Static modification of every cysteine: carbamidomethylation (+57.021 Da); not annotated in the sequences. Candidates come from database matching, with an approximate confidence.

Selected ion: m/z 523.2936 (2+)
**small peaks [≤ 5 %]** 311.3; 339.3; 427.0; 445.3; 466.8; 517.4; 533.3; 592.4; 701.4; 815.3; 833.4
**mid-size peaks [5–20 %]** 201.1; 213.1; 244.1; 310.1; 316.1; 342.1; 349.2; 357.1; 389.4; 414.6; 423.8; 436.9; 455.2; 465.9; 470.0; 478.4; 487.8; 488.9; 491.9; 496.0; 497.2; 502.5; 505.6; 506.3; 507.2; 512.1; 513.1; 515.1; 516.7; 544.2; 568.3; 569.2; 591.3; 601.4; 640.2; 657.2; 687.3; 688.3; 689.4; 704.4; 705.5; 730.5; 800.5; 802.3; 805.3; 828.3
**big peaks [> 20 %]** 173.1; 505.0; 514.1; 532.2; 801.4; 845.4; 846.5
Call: SLDEVILEK - 99%
Modifications: none | Formula: C46H80N10O17 | Precursor error: +2.3 ppm | Intensity explained: 39% | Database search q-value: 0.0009 | Measured neutral mass: 1044.573 Da
Peak annotations: 389.4 -> y3, 502.5 -> y4, 601.4 -> y5, 730.5 -> y6, 845.4 -> y7, 201.1 -> b2, 316.1 -> b3, 445.3 -> b4, 544.2 -> b5, 173.1 -> a2, 514.1 -> precursor-H2O++, 846.5 -> y7 M+1

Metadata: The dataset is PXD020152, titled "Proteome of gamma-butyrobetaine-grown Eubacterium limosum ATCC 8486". The sample was obtained from Eubacterium limosum. Recorded for this sample: strain: ATCC 8486; genome: CP019962.1; material: cells; treatment: gamma-butyrobetaine as growth substrate; dose: 50 mM; medium: defined anaerobic low salt medium. For digestion, trypsin was used. Data acquired on Orbitrap Fusion. Low-resolution MS/MS; allow 0.5 m/z on fragment masses.